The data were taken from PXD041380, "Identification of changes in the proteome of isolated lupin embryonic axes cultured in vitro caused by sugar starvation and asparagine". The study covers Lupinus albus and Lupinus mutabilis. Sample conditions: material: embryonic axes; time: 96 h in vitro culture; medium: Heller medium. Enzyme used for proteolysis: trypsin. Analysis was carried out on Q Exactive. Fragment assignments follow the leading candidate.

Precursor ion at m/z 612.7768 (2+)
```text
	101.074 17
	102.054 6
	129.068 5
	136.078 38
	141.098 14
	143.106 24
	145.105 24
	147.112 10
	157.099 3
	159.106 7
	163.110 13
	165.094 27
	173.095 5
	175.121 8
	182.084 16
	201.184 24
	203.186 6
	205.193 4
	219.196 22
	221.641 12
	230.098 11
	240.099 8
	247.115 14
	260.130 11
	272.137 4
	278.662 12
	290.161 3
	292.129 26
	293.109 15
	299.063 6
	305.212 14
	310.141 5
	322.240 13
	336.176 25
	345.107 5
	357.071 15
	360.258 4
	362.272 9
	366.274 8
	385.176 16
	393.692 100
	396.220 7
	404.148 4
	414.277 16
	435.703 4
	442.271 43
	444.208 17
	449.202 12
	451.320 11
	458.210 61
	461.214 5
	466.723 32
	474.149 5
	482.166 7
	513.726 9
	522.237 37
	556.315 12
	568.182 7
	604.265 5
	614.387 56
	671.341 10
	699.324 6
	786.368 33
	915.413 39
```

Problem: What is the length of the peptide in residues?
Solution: Number of residues: 7.

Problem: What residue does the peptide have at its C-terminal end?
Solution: Tyrosine (Y)

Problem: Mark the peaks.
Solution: imm(E) 102.054; imm(Y) 136.078; y1 182.084; y2-H2O 292.129; y2-NH3 293.109; intact tag 305.212; y2 310.141; internal NDD 345.107; b4-NH3²⁺ 385.176; b4²⁺ 393.692; a1 414.277; b1 442.271; b5-H2O²⁺ 449.202; b5²⁺ 458.210; internal NDDE 474.149; b6-NH3²⁺ 513.726; b6²⁺ 522.237; b2 556.315; prec-NH3²⁺ 604.265; b3 671.341; b4 786.368; b5 915.413

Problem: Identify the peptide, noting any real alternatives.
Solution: [+304.2054]-HNDDEQY
Estimated confidence: confident